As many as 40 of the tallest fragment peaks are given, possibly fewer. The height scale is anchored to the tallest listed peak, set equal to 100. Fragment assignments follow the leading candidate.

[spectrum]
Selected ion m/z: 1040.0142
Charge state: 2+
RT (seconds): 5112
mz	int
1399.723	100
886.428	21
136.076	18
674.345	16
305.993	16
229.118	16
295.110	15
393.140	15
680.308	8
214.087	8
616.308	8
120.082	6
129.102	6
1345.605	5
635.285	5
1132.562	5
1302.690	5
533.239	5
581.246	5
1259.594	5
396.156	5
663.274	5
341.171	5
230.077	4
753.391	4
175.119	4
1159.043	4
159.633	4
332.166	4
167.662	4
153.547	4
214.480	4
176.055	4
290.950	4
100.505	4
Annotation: y1 = 175.119, y5 = 674.345, y7 = 886.428, y9 = 1132.562, y11 = 1302.690, y12 = 1399.723, b2 = 295.110, b3 = 396.156, b5 = 581.246, b6 = 680.308, b6-CH4SO = 616.308, b6-NH3 = 663.274, Imm-F = 120.082
Call: FM(ox)TANVPGIFVPDEQIER
Est. probability: 99%
PTMs: oxidation on M2 | Molecular formula: C93H143N23O29S | Error: -0.2 ppm | Bond coverage: 9 of 17 | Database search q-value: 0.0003 | Organism: Clostridioides difficile | Measured neutral mass: 2078.014 Da | Stretches of unproven order: F1-M2, A4-N5, G8-I9, F10-V11, P12-D13, E14-E17

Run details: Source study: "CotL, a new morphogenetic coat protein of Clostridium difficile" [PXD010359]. Derived from Clostridioides difficile 630. Experimental condition: strain: 630; material: spores; extract: total spore proteins, urea 8 M. Protease used: trypsin. Instrument = Q Exactive HF; fragmentation = HCD.